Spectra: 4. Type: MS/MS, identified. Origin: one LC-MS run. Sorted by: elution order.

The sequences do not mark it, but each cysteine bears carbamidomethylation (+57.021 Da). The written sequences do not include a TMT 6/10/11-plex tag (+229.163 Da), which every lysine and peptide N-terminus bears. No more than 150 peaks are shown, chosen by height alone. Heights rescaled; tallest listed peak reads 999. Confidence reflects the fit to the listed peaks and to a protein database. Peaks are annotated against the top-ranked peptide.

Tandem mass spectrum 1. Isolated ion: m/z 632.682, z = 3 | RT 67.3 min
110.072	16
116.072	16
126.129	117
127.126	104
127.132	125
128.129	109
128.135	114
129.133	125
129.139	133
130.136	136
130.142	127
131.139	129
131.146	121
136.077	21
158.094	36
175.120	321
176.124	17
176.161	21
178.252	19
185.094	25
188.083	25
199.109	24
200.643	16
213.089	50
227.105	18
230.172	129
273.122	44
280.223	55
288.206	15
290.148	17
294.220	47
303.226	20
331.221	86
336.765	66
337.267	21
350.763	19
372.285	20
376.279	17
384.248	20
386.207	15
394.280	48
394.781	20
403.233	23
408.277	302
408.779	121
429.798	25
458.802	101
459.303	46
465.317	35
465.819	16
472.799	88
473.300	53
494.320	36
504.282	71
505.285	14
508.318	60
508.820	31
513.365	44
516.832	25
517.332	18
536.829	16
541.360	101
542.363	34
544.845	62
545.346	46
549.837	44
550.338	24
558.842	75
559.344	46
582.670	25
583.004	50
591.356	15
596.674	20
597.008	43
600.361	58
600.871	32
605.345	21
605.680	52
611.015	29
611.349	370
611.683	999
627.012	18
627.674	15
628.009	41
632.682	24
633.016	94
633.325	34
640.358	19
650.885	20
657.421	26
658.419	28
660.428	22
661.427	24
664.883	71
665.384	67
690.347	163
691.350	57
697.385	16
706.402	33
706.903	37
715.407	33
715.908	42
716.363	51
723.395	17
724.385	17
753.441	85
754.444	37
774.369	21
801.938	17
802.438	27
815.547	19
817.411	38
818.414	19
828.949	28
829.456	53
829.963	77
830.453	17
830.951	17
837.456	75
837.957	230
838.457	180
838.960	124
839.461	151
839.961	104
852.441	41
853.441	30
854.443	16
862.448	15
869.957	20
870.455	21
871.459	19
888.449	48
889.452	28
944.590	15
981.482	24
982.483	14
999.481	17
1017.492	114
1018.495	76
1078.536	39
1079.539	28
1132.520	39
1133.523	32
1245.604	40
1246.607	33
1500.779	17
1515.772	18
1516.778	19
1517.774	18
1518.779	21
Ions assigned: {"175.120": "y1", "290.148": "y2", "403.233": "y3", "504.282": "y4", "294.220": "b1(2+)", "350.763": "b2(2+)", "815.547": "b3", "408.277": "b3(2+)", "944.590": "b4", "472.799": "b4(2+)", "508.318": "b5(2+)", "558.842": "b6(2+)", "158.094": "y1-NH3", "273.122": "y2-NH3", "386.207": "y3-NH3", "716.363": "y6-CH4SO", "817.411": "y7-CH4SO", "888.449": "y8-CH4SO", "1017.492": "y9-CH4SO", "1132.520": "y10-CH4SO", "1245.604": "y11-CH4SO", "549.837": "b6-H2O(2+)", "611.349": "prec-CH4SO(3+)", "627.012": "prec-NH3(3+)", "632.682": "prec(3+)", "230.172": "tag ion", "126.129": "reporter ion", "127.126": "reporter ion", "127.132": "reporter ion", "128.129": "reporter ion", "128.135": "reporter ion", "129.133": "reporter ion", "129.139": "reporter ion", "130.136": "reporter ion", "130.142": "reporter ion", "131.139": "reporter ion", "131.146": "reporter ion", "176.124": "y1 M+1", "408.779": "b3(2+) M+1", "473.300": "b4(2+) M+1", "505.285": "y4 M+1", "508.820": "b5(2+) M+1", "550.338": "b6-H2O(2+) M+1", "559.344": "b6(2+) M+1", "818.414": "y7-CH4SO M+1", "889.452": "y8-CH4SO M+1", "1018.495": "y9-CH4SO M+1", "1133.523": "y10-CH4SO M+1", "1246.607": "y11-CH4SO M+1"}
Rank 1: KIDEATM(+15.99)ETLDR (confident)

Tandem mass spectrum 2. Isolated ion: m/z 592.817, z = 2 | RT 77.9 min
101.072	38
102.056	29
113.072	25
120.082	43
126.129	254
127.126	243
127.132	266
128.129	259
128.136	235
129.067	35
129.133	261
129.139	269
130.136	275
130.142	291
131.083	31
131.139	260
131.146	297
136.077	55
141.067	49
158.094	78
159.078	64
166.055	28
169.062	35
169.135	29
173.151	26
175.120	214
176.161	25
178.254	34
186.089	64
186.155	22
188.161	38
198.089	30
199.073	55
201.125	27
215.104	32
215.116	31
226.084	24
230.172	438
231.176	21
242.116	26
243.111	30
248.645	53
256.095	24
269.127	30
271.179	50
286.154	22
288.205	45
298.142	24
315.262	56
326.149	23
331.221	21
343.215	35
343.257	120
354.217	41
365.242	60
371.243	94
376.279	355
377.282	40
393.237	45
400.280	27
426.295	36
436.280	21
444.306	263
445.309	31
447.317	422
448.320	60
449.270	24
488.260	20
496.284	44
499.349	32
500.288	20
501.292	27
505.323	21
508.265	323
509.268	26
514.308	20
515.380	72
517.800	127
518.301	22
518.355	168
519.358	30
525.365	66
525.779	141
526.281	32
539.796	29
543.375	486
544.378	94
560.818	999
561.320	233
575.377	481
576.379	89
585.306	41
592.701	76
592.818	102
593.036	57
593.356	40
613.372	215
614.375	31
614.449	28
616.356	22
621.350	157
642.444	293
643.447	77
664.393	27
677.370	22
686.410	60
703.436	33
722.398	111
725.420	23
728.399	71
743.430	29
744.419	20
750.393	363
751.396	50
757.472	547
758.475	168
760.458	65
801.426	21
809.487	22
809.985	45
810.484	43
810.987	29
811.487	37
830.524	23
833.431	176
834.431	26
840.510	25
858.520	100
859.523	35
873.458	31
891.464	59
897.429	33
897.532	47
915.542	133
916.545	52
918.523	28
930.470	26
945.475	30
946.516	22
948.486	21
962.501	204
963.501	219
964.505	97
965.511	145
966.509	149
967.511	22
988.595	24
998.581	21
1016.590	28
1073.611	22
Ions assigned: {"175.120": "y1", "288.205": "y2", "677.370": "y5", "393.237": "b1", "508.265": "b2", "621.350": "b3", "750.393": "b4", "897.429": "b5", "158.094": "y1-NH3", "271.179": "y2-NH3", "371.243": "y3-CH4SO", "500.288": "y4-CH4SO", "613.372": "y5-CH4SO", "728.399": "y6-CH4SO", "833.431": "b5-CH4SO", "946.516": "b6-CH4SO", "365.242": "a1", "722.398": "a4", "560.818": "prec-CH4SO(2+)", "592.818": "prec(2+)", "102.056": "immonium E", "136.077": "immonium Y", "230.172": "tag ion", "126.129": "reporter ion", "127.126": "reporter ion", "127.132": "reporter ion", "128.129": "reporter ion", "128.136": "reporter ion", "129.133": "reporter ion", "129.139": "reporter ion", "130.136": "reporter ion", "130.142": "reporter ion", "131.139": "reporter ion", "131.146": "reporter ion", "231.176": "tag ion M+1", "509.268": "b2 M+1", "561.320": "prec-CH4SO(2+) M+1", "614.375": "y5-CH4SO M+1", "751.396": "b4 M+1", "834.431": "b5-CH4SO M+1"}
Rank 1: YDLEM(+15.99)LR (probable)

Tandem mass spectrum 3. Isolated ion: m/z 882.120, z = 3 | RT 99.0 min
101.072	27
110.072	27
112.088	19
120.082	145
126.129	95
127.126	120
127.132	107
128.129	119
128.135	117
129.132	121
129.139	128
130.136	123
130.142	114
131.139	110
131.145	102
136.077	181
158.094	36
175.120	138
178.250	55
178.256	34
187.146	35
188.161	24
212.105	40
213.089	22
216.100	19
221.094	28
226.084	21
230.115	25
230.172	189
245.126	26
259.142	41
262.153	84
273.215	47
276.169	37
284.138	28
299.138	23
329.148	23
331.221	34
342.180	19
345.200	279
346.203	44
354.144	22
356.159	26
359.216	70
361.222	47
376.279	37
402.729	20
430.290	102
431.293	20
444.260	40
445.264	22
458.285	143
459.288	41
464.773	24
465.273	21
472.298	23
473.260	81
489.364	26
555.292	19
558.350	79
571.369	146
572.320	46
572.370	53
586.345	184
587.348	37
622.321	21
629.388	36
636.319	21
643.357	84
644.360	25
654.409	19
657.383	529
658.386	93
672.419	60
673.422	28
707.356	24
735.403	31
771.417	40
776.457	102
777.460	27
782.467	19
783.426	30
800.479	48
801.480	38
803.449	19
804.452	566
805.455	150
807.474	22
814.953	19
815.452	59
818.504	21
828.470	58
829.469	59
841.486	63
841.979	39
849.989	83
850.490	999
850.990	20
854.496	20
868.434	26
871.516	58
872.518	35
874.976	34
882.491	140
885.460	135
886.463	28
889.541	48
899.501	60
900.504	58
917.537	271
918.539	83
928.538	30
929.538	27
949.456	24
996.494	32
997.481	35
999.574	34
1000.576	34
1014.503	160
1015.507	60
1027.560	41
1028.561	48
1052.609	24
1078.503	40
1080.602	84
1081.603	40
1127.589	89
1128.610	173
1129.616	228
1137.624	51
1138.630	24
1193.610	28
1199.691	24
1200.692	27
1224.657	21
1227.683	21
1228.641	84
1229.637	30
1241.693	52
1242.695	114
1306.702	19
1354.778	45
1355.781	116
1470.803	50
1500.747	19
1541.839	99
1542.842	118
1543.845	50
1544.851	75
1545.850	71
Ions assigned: {"175.120": "y1", "262.153": "y2", "361.222": "y3", "636.319": "y5", "707.356": "y6", "949.456": "y8", "1078.503": "y9", "359.216": "b1", "473.260": "b3", "586.345": "b4", "657.383": "b5", "804.452": "b6", "917.537": "b7", "1080.602": "b8", "1137.624": "b9", "1224.657": "b10", "158.094": "y1-NH3", "245.126": "y2-NH3", "444.260": "y4-CH4SO", "572.320": "y5-CH4SO", "643.357": "y6-CH4SO", "771.417": "y7-CH4SO", "885.460": "y8-CH4SO", "1014.503": "y9-CH4SO", "1127.589": "y10-CH4SO", "1228.641": "y11-CH4SO", "1500.747": "y14-CH4SO", "331.221": "a1", "558.350": "a4", "629.388": "a5", "776.457": "a6", "889.541": "a7", "1052.609": "a8", "101.072": "immonium Q", "112.088": "immonium R-NH3", "120.082": "immonium F", "136.077": "immonium Y", "230.172": "tag ion", "126.129": "reporter ion", "127.126": "reporter ion", "127.132": "reporter ion", "128.129": "reporter ion", "128.135": "reporter ion", "129.132": "reporter ion", "129.139": "reporter ion", "130.136": "reporter ion", "130.142": "reporter ion", "131.139": "reporter ion", "131.145": "reporter ion", "445.264": "y4-CH4SO M+1", "587.348": "b4 M+1", "644.360": "y6-CH4SO M+1", "658.386": "b5 M+1", "777.460": "a6 M+1", "805.455": "b6 M+1", "886.463": "y8-CH4SO M+1", "918.539": "b7 M+1", "1015.507": "y9-CH4SO M+1", "1081.603": "b8 M+1", "1138.630": "b9 M+1", "1229.637": "y11-CH4SO M+1"}
Rank 1: EGGIAFIYGSQTIENQAQM(+15.99)VSR (confident)
Apparently also in the isolation window: DILTQAGAEVLM(+15.99)TR (2+, m/z 881.99): y2 276.169, b2 458.285, b3 571.369, b4 672.419, b5 800.479, b6 871.516, b7 928.538, b8 999.574, b10 1227.683

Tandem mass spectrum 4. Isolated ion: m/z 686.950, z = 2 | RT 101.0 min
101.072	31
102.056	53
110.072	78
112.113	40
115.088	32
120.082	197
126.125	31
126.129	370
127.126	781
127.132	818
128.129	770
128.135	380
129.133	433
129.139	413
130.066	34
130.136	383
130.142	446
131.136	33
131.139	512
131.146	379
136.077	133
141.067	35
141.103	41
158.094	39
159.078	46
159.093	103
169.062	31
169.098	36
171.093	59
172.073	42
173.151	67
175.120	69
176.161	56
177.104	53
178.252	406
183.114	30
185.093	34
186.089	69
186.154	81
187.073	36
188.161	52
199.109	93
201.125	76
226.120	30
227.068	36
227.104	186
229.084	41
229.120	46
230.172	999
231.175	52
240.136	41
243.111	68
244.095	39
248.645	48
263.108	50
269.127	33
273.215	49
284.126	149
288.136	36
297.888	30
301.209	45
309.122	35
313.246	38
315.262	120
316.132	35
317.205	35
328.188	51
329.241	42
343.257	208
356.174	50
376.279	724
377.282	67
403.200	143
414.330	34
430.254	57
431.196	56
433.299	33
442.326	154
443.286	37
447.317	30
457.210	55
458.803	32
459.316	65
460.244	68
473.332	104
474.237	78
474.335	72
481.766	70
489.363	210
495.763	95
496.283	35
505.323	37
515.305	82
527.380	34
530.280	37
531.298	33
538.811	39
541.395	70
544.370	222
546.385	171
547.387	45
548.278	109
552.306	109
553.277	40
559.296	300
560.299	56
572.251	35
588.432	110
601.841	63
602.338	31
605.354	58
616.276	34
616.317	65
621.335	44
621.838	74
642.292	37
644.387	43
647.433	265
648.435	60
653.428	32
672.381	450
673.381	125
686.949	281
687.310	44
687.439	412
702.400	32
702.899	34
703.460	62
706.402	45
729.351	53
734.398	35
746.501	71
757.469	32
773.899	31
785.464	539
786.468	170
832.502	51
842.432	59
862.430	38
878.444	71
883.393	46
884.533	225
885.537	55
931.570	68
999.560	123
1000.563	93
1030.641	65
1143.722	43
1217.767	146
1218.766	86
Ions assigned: {"376.279": "y1", "489.363": "y2", "588.432": "y3", "703.460": "y4", "832.502": "y5", "931.570": "y6", "1030.641": "y7", "343.257": "b1", "442.326": "b2", "541.395": "b3", "785.464": "b5", "884.533": "b6", "315.262": "a1", "414.330": "a2", "757.469": "a5", "686.949": "prec(2+)", "328.188": "internal VVE", "102.056": "immonium E", "230.172": "tag ion", "126.125": "reporter ion", "126.129": "reporter ion", "127.126": "reporter ion", "127.132": "reporter ion", "128.129": "reporter ion", "128.135": "reporter ion", "129.133": "reporter ion", "129.139": "reporter ion", "130.136": "reporter ion", "130.142": "reporter ion", "131.136": "reporter ion", "131.139": "reporter ion", "131.146": "reporter ion", "231.175": "tag ion M+1", "377.282": "y1 M+1", "786.468": "b5 M+1", "885.537": "b6 M+1"}
Rank 1: LVVEDVLK (confident)

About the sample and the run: The sample is from Desulfitobacterium hafniense DCB-2. The sample: strain: DCB-2; material: cells; extract: OFF-Gel peptide fraction; fraction: 01. Digest: trypsin. Precursors were fragmented using HCD; instrument: Orbitrap Fusion Lumos.